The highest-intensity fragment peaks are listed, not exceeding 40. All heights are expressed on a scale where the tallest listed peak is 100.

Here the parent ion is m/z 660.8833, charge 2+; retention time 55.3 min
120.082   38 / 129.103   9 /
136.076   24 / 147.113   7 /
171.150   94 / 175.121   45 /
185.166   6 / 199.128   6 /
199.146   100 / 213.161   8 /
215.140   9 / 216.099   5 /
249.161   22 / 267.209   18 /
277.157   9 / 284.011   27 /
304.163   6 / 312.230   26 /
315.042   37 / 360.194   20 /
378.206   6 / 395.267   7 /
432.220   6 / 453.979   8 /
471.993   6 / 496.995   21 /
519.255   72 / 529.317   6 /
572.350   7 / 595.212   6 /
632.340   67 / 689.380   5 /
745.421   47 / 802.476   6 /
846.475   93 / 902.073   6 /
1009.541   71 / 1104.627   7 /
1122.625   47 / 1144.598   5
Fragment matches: 136.076 is Imm-Y, 171.150 is a2, 175.121 is y1, 185.166 is int(VL-28), 199.146 is b2, 213.161 is int(VL), 215.140 is int(TL), 216.099 is int(SQ), 249.161 is int(LY-28), 277.157 is int(LY), 304.163 is y2, 312.230 is b3, 360.194 is int(LYT-18), 378.206 is int(LYT), 432.220 is y3, 519.255 is y4, 632.340 is y5, 745.421 is y6, 846.475 is y7, 1009.541 is y8, 1122.625 is y9
Plausible peptides:
* VVLYTLLSQER (prob. 99%)
Elemental formula: C60H101N15O18 | Matched intensity: 77% | Bonds covered: 9 of 10 | Protein match: DNA replication ATP-dependent helicase/nuclease DNA2 (DNA2, P51530) | Organism: Homo sapiens | Stretches of unproven order: none

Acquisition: The specimen is from Homo sapiens. These are HCD spectra.